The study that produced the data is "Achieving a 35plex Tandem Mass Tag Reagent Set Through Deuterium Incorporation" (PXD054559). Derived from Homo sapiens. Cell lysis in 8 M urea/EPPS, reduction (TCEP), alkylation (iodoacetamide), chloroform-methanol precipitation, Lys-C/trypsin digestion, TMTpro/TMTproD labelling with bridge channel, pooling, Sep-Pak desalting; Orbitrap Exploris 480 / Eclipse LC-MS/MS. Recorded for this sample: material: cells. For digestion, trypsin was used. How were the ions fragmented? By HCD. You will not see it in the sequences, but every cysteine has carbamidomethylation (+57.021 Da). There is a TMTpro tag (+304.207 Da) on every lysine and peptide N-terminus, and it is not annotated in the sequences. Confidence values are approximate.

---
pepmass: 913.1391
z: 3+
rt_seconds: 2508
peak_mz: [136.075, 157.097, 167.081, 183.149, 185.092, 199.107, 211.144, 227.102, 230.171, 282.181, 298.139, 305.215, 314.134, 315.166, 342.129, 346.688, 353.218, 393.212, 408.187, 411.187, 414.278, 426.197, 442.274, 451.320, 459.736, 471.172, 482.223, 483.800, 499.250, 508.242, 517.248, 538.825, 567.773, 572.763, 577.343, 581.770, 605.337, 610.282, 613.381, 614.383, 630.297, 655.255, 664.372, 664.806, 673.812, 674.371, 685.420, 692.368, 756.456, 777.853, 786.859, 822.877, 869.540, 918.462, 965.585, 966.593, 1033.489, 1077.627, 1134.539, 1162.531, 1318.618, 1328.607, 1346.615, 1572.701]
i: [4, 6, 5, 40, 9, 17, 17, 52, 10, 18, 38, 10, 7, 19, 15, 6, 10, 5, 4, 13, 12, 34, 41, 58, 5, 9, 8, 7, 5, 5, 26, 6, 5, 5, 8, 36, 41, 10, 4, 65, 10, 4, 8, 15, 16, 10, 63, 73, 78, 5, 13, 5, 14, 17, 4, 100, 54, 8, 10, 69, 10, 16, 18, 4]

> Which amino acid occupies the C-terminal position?
Lysine, written K.

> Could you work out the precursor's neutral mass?
Multiplying (m/z − 1.00728) by 3 gives a neutral mass of 2736.395 Da.

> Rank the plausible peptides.
- HYSPEDEPSPEAQPIAAYK, probability 99%

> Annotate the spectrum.
966.593  y6
756.456  y4
692.368  b3
1162.531  b7
614.383  y2
685.420  y3
451.320  y1
1033.489  b6
227.102  PE internal
605.337  b2
442.274  b1
183.149  PI-CO internal
298.139  PEA internal
581.770  b7^2
426.197  PEAQ internal
517.248  b6^2
282.181  PIA internal
1346.615  b9
918.462  b5
199.107  PE-CO internal
211.144  PI internal
1328.607  b9-H2O
673.812  b9^2
342.129  PED internal
664.806  b9-H2O^2
869.540  y5
411.187  EPSP internal
786.859  b11^2
414.278  a1
305.215  intact tag
1318.618  a9
630.297  b8^2
1134.539  a7
610.282  PSPEAQ internal
353.218  PIAA internal
185.092  SP internal
471.172  PEDE internal
577.343  a2
664.372  a3
1077.627  y7-NH3
482.223  PSPEA internal
483.800  y6^2
314.134  SPE internal
157.097  SP-CO internal
346.688  b3^2
459.736  b5^2
508.242  b6-H2O^2
777.853  b11-H2O^2
572.763  b7-H2O^2
167.081  SP-H2O internal
136.075  immonium Y
1572.701  b11
655.255  PEDEPS internal

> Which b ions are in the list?
b1, b2, b3, b5, b6, b7, b8, b9 and b11.

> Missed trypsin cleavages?
Zero.